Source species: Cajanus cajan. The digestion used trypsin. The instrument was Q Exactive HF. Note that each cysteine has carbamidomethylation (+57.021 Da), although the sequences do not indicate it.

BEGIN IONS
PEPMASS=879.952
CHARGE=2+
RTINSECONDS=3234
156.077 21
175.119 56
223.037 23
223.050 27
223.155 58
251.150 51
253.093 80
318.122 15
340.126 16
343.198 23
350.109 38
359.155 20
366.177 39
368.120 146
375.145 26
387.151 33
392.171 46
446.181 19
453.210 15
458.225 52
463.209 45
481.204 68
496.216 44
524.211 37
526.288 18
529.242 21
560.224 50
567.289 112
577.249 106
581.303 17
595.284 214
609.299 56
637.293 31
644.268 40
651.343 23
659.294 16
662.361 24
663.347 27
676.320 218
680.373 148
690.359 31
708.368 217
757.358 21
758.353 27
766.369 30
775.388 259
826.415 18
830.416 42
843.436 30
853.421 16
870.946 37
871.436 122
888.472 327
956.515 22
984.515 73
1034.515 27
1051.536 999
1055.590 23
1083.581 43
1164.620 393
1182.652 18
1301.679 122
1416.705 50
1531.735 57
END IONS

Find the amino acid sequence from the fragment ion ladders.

With a charge of 2+, the precursor at m/z 879.952 amounts to 1757.889 Da as a neutral molecule.

With water plus a proton (19.018) as the starting point, the y ladder from the C-terminus reads:
y1 175.119: +156.101 = R
y3 392.171: +217.052 = tentatively C(+57.02) + G, order unknown
y4 463.209: +71.038 = A
y5 577.249: +114.040 = N
y6 676.320: +99.071 = V
y7 775.388: +99.068 = V
y8 888.472: +113.084 = L/I
y9 1051.536: +163.064 = Y
y10 1164.620: +113.084 = L/I
y11 1301.679: +137.059 = H
y12 1416.705: +115.026 = D
y13 1531.735: +115.030 = D
Step from the last y ion to MH+: 227.16 = tentatively K + V, order unknown

b-ion series, N-terminus onward, starting at 1.007 (a proton):
b? 343.198: +342.191 = tentatively R + W, order unknown
b? 458.225: +115.027 = D
b? 595.284: +137.059 = H
b? 708.368: +113.084 = L/I
b? 871.436: +163.068 = Y
b? 984.515: +113.079 = L/I
b? 1083.581: +99.066 = V
b? 1182.652: +99.071 = V

Together the steps give <227.16>DDHLYLVVNA<217.052>R, with each open stretch written as its mass. L = Leu or Ile.

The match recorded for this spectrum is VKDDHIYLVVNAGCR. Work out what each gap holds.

VK accounts for the 227.16 gap (calc. 227.163).
GC(+57.02) accounts for the 217.052 gap (calc. 217.052).
Whole peptide: calculated 1757.888 Da, measured 1757.889.

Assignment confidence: 99%
Marked peaks: 1051.536: y9; 1164.620: y10; 888.472: y8; 775.388: y7; 676.320: y6; 708.368: b6; 595.284: b5; 680.373: a6; 368.120: int. DDH; 871.436: b7; 1301.679: y11; 567.289: a5; 577.249: y5; 253.093: int. DH; 984.515: b8; 481.204: int. DDHI; 223.155: int. HI-CO; 1531.735: y13; 175.119: y1; 458.225: b4; 251.150: int. HI; 560.224: y5-NH3; 1416.705: y12; 392.171: y3; 463.209: y4; 496.216: int. KDDH; 1083.581: b9; 830.416: y14²⁺; 366.177: int. DHI; 870.946: precursor-H2O²⁺; 690.359: b6-H2O; 843.436: a7; 766.369: y13²⁺; 1034.515: y9-NH3; 375.145: y3-NH3; 1055.590: a9; 651.343: y11²⁺; 343.198: b3; 956.515: a8; 757.358: y13-H2O²⁺; 529.242: int. DHIY; 359.155: int. KDD; 446.181: y4-NH3; 1182.652: b10; 853.421: b7-H2O; 659.294: y6-NH3; 318.122: y2-NH3